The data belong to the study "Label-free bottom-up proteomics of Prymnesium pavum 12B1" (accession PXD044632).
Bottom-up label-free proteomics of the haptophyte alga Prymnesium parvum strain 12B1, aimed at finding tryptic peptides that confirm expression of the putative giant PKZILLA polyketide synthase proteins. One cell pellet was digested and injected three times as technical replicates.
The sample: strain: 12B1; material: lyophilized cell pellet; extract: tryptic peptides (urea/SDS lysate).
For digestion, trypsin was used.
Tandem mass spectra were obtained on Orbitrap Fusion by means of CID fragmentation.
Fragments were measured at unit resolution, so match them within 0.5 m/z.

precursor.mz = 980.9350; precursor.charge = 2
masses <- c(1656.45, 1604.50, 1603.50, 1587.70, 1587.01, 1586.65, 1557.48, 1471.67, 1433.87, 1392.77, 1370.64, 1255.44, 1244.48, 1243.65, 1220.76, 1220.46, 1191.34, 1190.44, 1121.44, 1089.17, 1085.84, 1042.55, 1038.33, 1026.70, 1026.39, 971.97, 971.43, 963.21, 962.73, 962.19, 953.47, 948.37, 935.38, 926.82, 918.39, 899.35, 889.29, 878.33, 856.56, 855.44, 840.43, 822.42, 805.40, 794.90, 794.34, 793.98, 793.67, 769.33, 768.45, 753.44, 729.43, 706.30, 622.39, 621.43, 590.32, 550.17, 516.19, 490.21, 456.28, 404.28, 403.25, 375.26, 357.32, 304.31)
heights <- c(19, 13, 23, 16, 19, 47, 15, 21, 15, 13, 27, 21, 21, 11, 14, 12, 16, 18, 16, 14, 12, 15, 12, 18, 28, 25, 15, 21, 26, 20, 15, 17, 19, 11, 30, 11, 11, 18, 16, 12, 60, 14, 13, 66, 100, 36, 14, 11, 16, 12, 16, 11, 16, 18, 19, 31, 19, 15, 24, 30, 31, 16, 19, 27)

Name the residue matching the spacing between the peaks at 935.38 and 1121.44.
Measured gap 186.06 versus residue mass 186.08: a match to tryptophan (W).

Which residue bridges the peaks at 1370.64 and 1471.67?
Here the gap is 101.03, a match for threonine (T) with its residue mass of 101.05.

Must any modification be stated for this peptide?
The answer is yes: oxidation on M1.

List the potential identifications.
M(ox)NIDTDTQWSYWSGIK (very strong)

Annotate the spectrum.
375.26 → b3
404.28 → y4
490.21 → b4
590.32 → y5
706.30 → b6
753.44 → y6
794.34 → y13^2
822.42 → y7-H2O
840.43 → y7
918.39 → b8-NH3
935.38 → b8
971.97 → precursor-H2O^2
1026.39 → y8
1121.44 → b9
1190.44 → b10-H2O
1191.34 → b10-H2O 13C
1370.64 → y11
1471.67 → y12
1557.48 → b12
1586.65 → y13

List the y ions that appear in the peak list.
y4, y5, y6, y7, y8, y11, y12 and y13.